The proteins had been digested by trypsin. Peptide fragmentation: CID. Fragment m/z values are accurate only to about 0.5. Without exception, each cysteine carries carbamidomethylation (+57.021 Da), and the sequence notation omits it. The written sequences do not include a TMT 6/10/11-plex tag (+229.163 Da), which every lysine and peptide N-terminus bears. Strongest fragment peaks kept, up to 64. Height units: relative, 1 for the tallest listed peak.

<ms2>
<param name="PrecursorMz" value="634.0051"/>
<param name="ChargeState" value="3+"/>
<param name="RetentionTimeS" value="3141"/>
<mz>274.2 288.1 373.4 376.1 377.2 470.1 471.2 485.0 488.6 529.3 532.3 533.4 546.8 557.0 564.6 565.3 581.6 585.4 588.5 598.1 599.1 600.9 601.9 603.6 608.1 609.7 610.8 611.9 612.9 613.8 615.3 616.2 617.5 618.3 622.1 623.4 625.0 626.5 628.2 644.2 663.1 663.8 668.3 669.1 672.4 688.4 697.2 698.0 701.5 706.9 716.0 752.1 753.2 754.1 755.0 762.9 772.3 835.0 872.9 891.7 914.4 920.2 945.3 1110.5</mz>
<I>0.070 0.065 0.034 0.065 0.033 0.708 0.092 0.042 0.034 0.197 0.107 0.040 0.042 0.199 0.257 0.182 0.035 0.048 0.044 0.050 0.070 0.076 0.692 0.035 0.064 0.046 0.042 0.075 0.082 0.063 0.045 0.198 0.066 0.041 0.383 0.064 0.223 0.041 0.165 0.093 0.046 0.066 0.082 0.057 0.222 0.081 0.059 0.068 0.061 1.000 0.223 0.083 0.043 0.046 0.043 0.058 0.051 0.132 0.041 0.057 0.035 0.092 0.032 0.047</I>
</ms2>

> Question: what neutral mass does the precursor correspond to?
It is 1898.993 Da, since (m/z − 1.00728) × 3 gives that value.

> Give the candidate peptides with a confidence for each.
  GTPALTSEAAQSSPPTR 99%

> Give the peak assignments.
470.1 -> y4, 471.2 -> y4 13C, 529.3 -> b9^2, 564.6 -> b10^2, 616.2 -> y12^2, 628.2 -> precursor-H2O^3, 644.2 -> y6, 672.4 -> b12^2, 706.9 -> b13-H2O^2, 716.0 -> b13^2, 772.3 -> y7, 914.4 -> y9, 1110.5 -> b10-H2O